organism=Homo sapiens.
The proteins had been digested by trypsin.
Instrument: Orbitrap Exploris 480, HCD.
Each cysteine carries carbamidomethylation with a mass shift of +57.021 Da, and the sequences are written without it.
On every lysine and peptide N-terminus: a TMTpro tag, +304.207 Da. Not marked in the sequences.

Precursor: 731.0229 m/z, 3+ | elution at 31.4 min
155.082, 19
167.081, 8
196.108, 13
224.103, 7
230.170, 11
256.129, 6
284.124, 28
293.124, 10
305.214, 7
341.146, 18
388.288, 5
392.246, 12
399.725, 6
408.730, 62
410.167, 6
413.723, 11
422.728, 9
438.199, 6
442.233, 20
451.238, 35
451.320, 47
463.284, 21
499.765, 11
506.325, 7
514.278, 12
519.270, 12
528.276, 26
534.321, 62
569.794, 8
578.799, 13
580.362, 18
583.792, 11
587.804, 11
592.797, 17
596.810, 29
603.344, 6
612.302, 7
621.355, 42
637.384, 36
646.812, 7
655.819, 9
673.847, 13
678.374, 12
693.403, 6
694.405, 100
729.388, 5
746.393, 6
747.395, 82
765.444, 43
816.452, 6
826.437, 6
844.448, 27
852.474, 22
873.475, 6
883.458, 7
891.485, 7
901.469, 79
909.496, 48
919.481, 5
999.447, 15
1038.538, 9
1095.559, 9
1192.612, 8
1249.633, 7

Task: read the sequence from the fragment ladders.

Neutral mass 2190.047 Da (precursor m/z 731.0229, 3+).

y series, read from the C-terminus, starting from water plus a proton (19.018):
y1 451.320: +432.302 = K(+304.21)
y2 580.362: +129.042 = E
y3 637.384: +57.022 = G
y4 694.405: +57.021 = G
y5 765.444: +71.039 = A
y6 852.474: +87.030 = S
y7 909.496: +57.022 = G
y8 1038.538: +129.042 = E
y9 1095.559: +57.021 = G
y10 1192.612: +97.053 = P
y11 1249.633: +57.021 = G
End of the y ladder to MH+: 941.42 = a gap of unknown composition

b series, N-terminal end first, starting from the mass of a proton (1.007):
b1 392.246: +391.239 = S with the terminal +304.21
b2 463.284: +71.038 = A
b3 534.321: +71.037 = A
b4 621.355: +87.034 = S
b5 678.374: +57.019 = G
b? 999.447: +321.073 = a gap of unknown composition

Joining the ladders at b 678.374 and y 1249.633: 264.05 = a gap of unknown composition

Together the steps give SAASG<gap 264.05>GPGEGSAGGEK, with each open stretch written as its mass.

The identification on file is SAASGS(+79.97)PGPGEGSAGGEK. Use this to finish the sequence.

- S(+79.97)P: calculated 264.051, observed 264.05
Calculated mass 2190.045 Da; observed 2190.047 Da.

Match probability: 99%
Fragment matches:
int. PG: 155.082
int. PGE: 284.124
tag ion: 305.214
int. GPGE: 341.146
b(1): 392.246
int. PGPGE: 438.199
y(1): 451.320
b(2): 463.284
a(3): 506.325
b(3): 534.321
y(2): 580.362
y(10)-18^2: 587.804
y(10)^2: 596.810
b(4)-18: 603.344
b(4): 621.355
y(3): 637.384
y(12)^2: 673.847
b(5): 678.374
y(4): 694.405
b(6)-98: 747.395
y(5): 765.444
b(7)-98: 844.448
y(6): 852.474
y(7)-18: 891.485
b(8)-98: 901.469
y(7): 909.496
b(8): 999.447
y(8): 1038.538
y(9): 1095.559
y(10): 1192.612
y(11): 1249.633